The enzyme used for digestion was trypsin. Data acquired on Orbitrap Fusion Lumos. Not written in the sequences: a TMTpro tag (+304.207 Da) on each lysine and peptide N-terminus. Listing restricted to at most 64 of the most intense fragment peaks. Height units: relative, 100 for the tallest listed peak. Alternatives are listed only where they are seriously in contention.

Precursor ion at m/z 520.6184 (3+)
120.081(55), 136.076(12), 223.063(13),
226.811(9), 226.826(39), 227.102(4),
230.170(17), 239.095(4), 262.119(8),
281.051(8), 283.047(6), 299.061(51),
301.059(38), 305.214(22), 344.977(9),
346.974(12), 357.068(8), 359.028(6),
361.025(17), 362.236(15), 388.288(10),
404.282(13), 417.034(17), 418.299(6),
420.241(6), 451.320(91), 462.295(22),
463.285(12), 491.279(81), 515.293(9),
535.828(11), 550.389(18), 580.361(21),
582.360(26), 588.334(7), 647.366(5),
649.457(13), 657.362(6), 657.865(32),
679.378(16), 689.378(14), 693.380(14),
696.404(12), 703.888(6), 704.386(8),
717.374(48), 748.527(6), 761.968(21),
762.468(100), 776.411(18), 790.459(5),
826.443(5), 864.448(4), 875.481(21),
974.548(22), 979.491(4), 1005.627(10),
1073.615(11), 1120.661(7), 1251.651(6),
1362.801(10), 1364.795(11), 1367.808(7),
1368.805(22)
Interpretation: GEPEFNMK
Certainty: secure
Alternatives: none
Chemical formula: C57[13C]14H112N12[15N]4O20S; Theoretical neutral mass: 1558.8311 Da; Share of listed intensity explained: 35%; Backbone bonds with an ion: 7 of 7; Stretches of unproven order: none
Marked peaks: 120.081 -> immonium F | 305.214 -> whole tag | 362.236 -> b1 | 451.320 -> y1 | 463.285 -> a2 | 491.279 -> b2 | 582.360 -> y2 | 588.334 -> b3 | 679.378 -> y3-NH3 | 689.378 -> a4 | 696.404 -> y3 | 717.374 -> b4 | 826.443 -> y4-NH3 | 864.448 -> b5